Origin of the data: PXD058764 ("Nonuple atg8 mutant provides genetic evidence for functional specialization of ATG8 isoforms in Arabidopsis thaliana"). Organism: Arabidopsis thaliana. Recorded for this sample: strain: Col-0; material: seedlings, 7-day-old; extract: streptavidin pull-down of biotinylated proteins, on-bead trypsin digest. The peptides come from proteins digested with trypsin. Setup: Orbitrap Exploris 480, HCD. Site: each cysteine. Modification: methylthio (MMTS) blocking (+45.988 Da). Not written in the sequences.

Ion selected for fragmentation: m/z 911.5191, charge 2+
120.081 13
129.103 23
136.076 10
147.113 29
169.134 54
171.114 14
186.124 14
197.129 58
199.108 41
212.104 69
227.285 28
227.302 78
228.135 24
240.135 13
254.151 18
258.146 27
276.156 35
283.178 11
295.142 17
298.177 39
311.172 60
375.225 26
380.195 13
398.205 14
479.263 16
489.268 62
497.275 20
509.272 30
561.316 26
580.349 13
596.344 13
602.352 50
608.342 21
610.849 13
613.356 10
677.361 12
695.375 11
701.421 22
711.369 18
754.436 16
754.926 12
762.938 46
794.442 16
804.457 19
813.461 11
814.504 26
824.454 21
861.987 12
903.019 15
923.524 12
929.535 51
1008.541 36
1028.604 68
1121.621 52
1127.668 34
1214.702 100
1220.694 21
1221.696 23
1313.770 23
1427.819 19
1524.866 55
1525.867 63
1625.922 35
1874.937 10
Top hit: VPTPNVSVVDLVINVEK, very strong
Molecular formula: C82H140N20O26; Error: -0.6 ppm; Explained intensity: 79%; Bonds covered: 16 of 16; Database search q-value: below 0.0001; Measured neutral mass: 1821.024 Da; Residues whose order the peaks leave open: none
Fragment annotation: 1214.702 y11, 212.104 int PN, 1028.604 y9, 1525.867 y14 isotope, 489.268 y4, 311.172 int PNV, 197.129 b2, 1524.866 y14, 169.134 a2, 1121.621 b11, 929.535 y8, 602.352 y5, 762.938 y14++, 199.108 int PT, 298.177 b3, 1008.541 b10, 276.156 y2, 1625.922 y15, 1127.668 y10, 509.272 b5, 147.113 y1, 258.146 y2-H2O, 375.225 y3, 814.504 y7, 228.135 int IN, 1313.770 y12, 129.103 y1-H2O, 1221.696 b12 isotope, 701.421 y6, 1220.694 b12, 608.342 b6, 497.275 int PNVSV, 1427.819 y13, 804.457 y15-H2O++, 794.442 b8, 171.114 int PT-CO, 398.205 int PNVS, 580.349 a6, 596.344 int PNVSVV, 861.987 y16++, 677.361 b7-H2O, 695.375 b7, 813.461 y15++